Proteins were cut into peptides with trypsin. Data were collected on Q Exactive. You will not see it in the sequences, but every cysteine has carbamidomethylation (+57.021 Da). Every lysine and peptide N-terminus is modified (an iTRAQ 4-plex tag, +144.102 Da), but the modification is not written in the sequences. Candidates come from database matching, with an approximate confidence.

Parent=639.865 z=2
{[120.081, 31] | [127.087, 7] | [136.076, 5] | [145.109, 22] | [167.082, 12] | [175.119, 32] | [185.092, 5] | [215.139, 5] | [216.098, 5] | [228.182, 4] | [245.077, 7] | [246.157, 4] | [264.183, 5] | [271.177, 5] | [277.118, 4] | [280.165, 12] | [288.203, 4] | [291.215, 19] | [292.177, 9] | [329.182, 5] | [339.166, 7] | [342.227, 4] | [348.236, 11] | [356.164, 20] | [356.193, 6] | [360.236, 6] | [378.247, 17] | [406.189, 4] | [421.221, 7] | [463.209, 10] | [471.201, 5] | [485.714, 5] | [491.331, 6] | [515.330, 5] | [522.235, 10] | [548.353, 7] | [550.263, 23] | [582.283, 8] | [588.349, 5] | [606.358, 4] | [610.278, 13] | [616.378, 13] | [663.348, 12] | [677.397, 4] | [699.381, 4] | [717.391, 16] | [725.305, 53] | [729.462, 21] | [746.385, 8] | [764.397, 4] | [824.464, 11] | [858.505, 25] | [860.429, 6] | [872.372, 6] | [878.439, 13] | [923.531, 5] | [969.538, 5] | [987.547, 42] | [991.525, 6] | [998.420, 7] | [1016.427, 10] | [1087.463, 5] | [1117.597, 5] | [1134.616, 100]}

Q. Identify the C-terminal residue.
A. Arginine (R).

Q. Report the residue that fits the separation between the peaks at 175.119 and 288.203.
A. The residue matching the gap of 113.084 is leucine or isoleucine (L/I), residue mass 113.084.

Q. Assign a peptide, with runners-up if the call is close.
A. FEELTNLIR, 99%

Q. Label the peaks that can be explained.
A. y1 175.119, y2 288.203, y4 515.330, y5 616.378, y6 729.462, y7 858.505, y8 987.547, b1 292.177, b2 421.221, b3 550.263, b4 663.348, b5 764.397, b6 878.439, b7 991.525, y2-NH3 271.177, y8-H2O 969.538, b5-H2O 746.385, b6-H2O 860.429, a1 264.183, int. LTN 329.182, immonium F 120.081, cleaved tag 145.109

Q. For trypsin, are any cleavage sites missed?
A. Zero missed sites.

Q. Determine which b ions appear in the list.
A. b1, b2, b3, b4, b5, b6 and b7.

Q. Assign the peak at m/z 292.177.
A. Assignment for m/z 292.177: b1, i.e. the first residue (F), charge 1+.